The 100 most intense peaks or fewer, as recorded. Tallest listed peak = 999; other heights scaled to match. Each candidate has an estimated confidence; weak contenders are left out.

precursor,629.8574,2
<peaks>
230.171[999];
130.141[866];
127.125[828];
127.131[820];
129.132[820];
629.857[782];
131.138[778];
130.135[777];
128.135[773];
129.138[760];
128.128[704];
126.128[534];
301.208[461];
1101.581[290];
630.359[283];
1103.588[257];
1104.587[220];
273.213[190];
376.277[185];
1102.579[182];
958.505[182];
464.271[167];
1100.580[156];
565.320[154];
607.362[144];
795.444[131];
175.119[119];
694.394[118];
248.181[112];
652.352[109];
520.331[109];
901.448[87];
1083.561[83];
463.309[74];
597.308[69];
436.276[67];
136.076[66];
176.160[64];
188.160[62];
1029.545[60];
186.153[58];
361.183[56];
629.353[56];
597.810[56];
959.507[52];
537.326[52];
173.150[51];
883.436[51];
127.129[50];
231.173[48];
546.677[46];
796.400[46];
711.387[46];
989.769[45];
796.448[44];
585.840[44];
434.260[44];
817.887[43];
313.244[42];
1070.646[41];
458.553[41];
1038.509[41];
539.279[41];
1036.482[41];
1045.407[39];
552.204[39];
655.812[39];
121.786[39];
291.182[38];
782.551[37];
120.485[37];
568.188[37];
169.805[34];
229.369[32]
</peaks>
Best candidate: (tmt)-AYTSSGSK(tmt) 99%
Mass error: +2.5 ppm
Explained intensity: 81%
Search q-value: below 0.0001
Taxon: Mus musculus
Order not shown by the fragments: none
Peak identities:
y1	376.28
y2	463.31
y3	520.33
y4	607.36
y5	694.39
y6	795.44
y7	958.51
b1	301.21
b2	464.27
b3	565.32
b4	652.35
b6	796.40
b7	883.44
a1	273.21
a2	436.28
a3	537.33
precursor²⁺	629.86
immonium Y	136.08
tag ion	230.17
reporter ion	126.13
reporter ion	127.13
reporter ion	127.13
reporter ion	127.13
reporter ion	128.13
reporter ion	128.14
reporter ion	129.13
reporter ion	129.14
reporter ion	130.14
reporter ion	130.14
reporter ion	131.14
tag ion isotope	231.17
precursor²⁺ isotope	630.36
y6 isotope	796.45
y7 isotope	959.51

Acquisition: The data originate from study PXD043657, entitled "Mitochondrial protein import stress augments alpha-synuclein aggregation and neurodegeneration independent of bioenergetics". Sample source (organism): Mus musculus. Recorded for this sample: material: spinal cord, Triton X-100 insoluble fraction; extract: 0.5% Triton X-100 insoluble fraction. The proteins had been digested by trypsin. Tandem mass spectra were obtained on Orbitrap Fusion Lumos.